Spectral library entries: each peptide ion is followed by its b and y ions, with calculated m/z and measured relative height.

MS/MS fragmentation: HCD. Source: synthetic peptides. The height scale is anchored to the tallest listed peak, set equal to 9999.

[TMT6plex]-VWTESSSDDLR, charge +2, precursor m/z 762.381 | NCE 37
175.119 : 2300 (y1+) / 288.203 : 9999 (y2+) / 329.239 : 2900 (b1+) / 403.230 : 1500 (y3+) / 515.318 : 1100 (b2+) / 605.289 : 100 (y5+) / 616.366 : 700 (b3+) / 692.321 : 200 (y6+) / 745.408 : 1100 (b4+) / 779.353 : 700 (y7+) /
832.440 : 500 (b5+) / 908.396 : 300 (y8+) / 919.472 : 300 (b6+) / 1006.504 : 100 (b7+) / 1009.443 : 600 (y9+) / 1121.531 : 500 (b8+) / 1195.523 : 1300 (y10+) / 1236.558 : 1700 (b9+) / 1349.642 : 200 (b10+)

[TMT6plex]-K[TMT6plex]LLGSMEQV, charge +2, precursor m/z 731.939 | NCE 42
118.086 : 600 (y1+) / 246.145 : 500 (y2+) / 435.812 : 4499 (b4++) / 479.328 : 9999 (b5++) / 544.849 : 3501 (b6++) / 587.428 : 3899 (b1+) / 609.370 : 3601 (b7++) / 673.399 : 700 (b8++) / 700.512 : 1800 (b2+) / 813.596 : 1000 (b3+) /
870.618 : 1100 (b4+) / 957.650 : 1800 (b5+) / 1088.690 : 600 (b6+) / 1217.733 : 600 (b7+)

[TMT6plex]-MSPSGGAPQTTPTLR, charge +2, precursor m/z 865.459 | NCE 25
175.119 : 3501 (y1+) / 288.203 : 400 (y2+) / 361.211 : 7402 (b1+) / 448.243 : 9999 (b2+) / 486.303 : 2700 (y4+) / 545.295 : 800 (b3+) / 587.351 : 800 (y5+) / 632.328 : 1100 (b4+) / 641.841 : 700 (y13++) / 685.357 : 1100 (y14++) /
688.399 : 500 (y6+) / 689.349 : 700 (b5+) / 746.370 : 1000 (b6+) / 817.408 : 5497 (b7+) / 913.510 : 3899 (y8+) / 984.547 : 600 (y9+) / 1041.569 : 900 (y10+) / 1042.519 : 1000 (b9+) / 1098.590 : 1100 (y11+) / 1143.567 : 800 (b10+) /
1185.622 : 700 (y12+) / 1244.614 : 3000 (b11+) / 1282.675 : 7597 (y13+) / 1369.707 : 5200 (y14+) / 1442.715 : 300 (b13+) / 1555.799 : 1300 (b14+)

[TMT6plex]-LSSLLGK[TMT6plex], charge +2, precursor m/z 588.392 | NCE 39
343.254 : 8100 (b1+) / 376.276 : 3501 (y1+) / 430.286 : 3601 (b2+) / 433.297 : 9999 (y2+) / 517.318 : 5200 (b3+) / 546.381 : 6699 (y3+) / 630.402 : 6098 (b4+) / 659.465 : 2400 (y4+) / 743.486 : 4399 (b5+) / 746.497 : 2800 (y5+) /
800.508 : 1400 (b6+) / 833.529 : 6801 (y6+)

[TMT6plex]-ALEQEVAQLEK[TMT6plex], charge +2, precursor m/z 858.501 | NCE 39
301.207 : 9999 (b1+) / 376.276 : 8100 (y1+) / 414.291 : 5297 (b2+) / 505.318 : 4399 (y2+) / 543.334 : 7001 (b3+) / 618.402 : 4199 (y3+) / 671.393 : 4299 (b4+) / 746.461 : 2900 (y4+) / 800.435 : 9701 (b5+) / 817.498 : 4799 (y5+) /
899.504 : 4799 (b6+) / 916.567 : 2199 (y6+) / 970.541 : 3601 (b7+) / 1045.609 : 1400 (y7+) / 1098.599 : 2700 (b8+) / 1173.668 : 1100 (y8+) / 1211.683 : 1000 (b9+) / 1302.710 : 800 (y9+) / 1340.726 : 600 (b10+) / 1415.794 : 500 (y10+)

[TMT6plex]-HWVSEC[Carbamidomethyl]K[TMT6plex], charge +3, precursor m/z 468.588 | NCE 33
184.118 : 400 (b1++) / 268.657 : 400 (y2++) / 277.158 : 1999 (b2++) / 326.692 : 500 (b3++) / 367.229 : 9198 (b1+) / 370.208 : 500 (b4++) / 376.276 : 9999 (y1+) / 536.306 : 1300 (y2+) / 553.308 : 1100 (b2+) / 652.377 : 200 (b3+) /
665.349 : 500 (y3+) / 752.381 : 1200 (y4+)

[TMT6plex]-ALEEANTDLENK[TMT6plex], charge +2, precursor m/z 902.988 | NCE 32
301.207 : 8461 (b1+) / 376.276 : 5385 (y1+) / 414.291 : 5385 (b2+) / 490.319 : 7690 (y2+) / 543.334 : 7690 (b3+) / 619.361 : 3845 (y3+) / 672.377 : 7690 (b4+) / 732.445 : 9999 (y4+) / 743.414 : 4614 (b5+) / 847.472 : 3076 (y5+) /
857.457 : 3845 (b6+) / 948.520 : 3076 (y6+) / 958.504 : 1538 (b7+) / 1062.563 : 3845 (y7+) / 1073.531 : 9999 (b8+) / 1133.600 : 4614 (y8+) / 1186.615 : 2307 (b9+) / 1262.643 : 3845 (y9+) / 1315.658 : 3076 (b10+) / 1391.685 : 3076 (y10+) /
1429.701 : 1538 (b11+) / 1504.769 : 3076 (y11+)

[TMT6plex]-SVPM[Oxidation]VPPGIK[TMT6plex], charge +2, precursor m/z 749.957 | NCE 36
317.202 : 2900 (b1+) / 370.747 : 1200 (y5++) / 376.276 : 1700 (y1+) / 416.271 : 5200 (b2+) / 489.360 : 300 (y2+) / 513.323 : 200 (b3+) / 542.325 : 200 (y8++) / 546.381 : 700 (y3+) / 643.434 : 1800 (y4+) / 660.359 : 900 (b4+) /
740.487 : 9999 (y5+) / 759.427 : 1100 (b5+) / 839.555 : 700 (y6+) / 1083.643 : 1200 (y8+)

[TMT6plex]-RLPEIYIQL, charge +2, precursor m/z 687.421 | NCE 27
260.160 : 1400 (y2+) / 363.229 : 300 (b4++) / 373.245 : 400 (y3+) / 386.271 : 200 (b1+) / 419.771 : 400 (b5++) / 499.355 : 200 (b2+) / 501.303 : 1600 (b6++) / 536.308 : 100 (y4+) / 557.845 : 3899 (b7++) / 621.874 : 9999 (b8++) /
725.451 : 300 (b4+) / 838.535 : 400 (b5+) / 875.487 : 100 (y7+) / 1001.598 : 700 (b6+) / 1114.682 : 1500 (b7+)

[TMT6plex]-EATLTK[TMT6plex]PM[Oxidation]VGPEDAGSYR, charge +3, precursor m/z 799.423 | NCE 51
175.119 : 6498 (y1+) / 338.182 : 1400 (y2+) / 359.213 : 6899 (b1+) / 425.214 : 400 (y3+) / 430.250 : 3899 (b2+) / 482.236 : 900 (y4+) / 531.298 : 5898 (b3+) / 551.847 : 1000 (b6++) / 553.273 : 9999 (y5+) / 600.374 : 500 (b7++) /
644.382 : 2300 (b4+) / 668.300 : 1200 (y6+) / 745.429 : 1400 (b5+) / 894.395 : 700 (y8+) / 951.417 : 700 (y9+)

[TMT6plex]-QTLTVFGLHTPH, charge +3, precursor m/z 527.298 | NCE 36
120.081 : 7201 (F immonium) / 156.077 : 6699 (y1+) / 246.122 : 1899 (y4++) / 253.130 : 6201 (y2+) / 302.664 : 500 (y5++) / 331.174 : 1000 (y6++) / 354.177 : 1500 (y3+) / 358.229 : 2600 (b1+) / 404.709 : 2199 (y7++) / 454.243 : 200 (y8++) /
459.276 : 8398 (b2+) / 491.236 : 1300 (y4+) / 572.361 : 5898 (b3+) / 604.320 : 300 (y5+) / 661.342 : 1700 (y6+) / 664.382 : 200 (b10++) / 673.408 : 9999 (b4+) / 712.909 : 200 (b11++) / 772.477 : 3501 (b5+) / 808.410 : 1400 (y7+) /
907.478 : 200 (y8+) / 919.545 : 400 (b6+) / 976.567 : 1500 (b7+) / 1008.526 : 200 (y9+) / 1089.651 : 400 (b8+)

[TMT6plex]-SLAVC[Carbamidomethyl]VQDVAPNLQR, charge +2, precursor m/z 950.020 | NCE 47
175.119 : 4099 (y1+) / 303.178 : 900 (y2+) / 317.202 : 9999 (b1+) / 399.235 : 700 (y7++) / 416.262 : 700 (y3+) / 430.286 : 7402 (b2+) / 501.323 : 8398 (b3+) / 530.305 : 100 (y4+) / 600.392 : 3798 (b4+) / 627.357 : 1600 (y5+) /
698.394 : 600 (y6+) / 760.422 : 1999 (b5+) / 797.463 : 1899 (y7+) / 859.491 : 400 (b6+) / 912.490 : 200 (y8+) / 987.549 : 100 (b7+) / 1040.548 : 100 (y9+) / 1102.576 : 700 (b8+)

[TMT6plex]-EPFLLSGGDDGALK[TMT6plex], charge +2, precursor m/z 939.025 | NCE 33
359.213 : 9999 (b1+) / 376.276 : 4199 (y1+) / 456.266 : 700 (b2+) / 489.360 : 1800 (y2+) / 560.397 : 600 (y3+) / 603.334 : 2400 (b3+) / 617.418 : 6298 (y4+) / 716.418 : 3999 (b4+) / 732.445 : 2700 (y5+) / 759.922 : 1200 (y13++) /
829.502 : 3000 (b5+) / 847.472 : 600 (y6+) / 904.494 : 800 (y7+) / 916.534 : 1200 (b6+) / 961.515 : 2800 (y8+) / 973.556 : 300 (b7+) / 1048.547 : 4699 (y9+) / 1145.604 : 1200 (b9+) / 1161.631 : 2800 (y10+) / 1260.631 : 1800 (b10+) /
1274.715 : 900 (y11+) / 1317.652 : 200 (b11+) / 1388.690 : 700 (b12+) / 1421.784 : 400 (y12+) / 1501.774 : 500 (b13+) / 1518.837 : 4099 (y13+)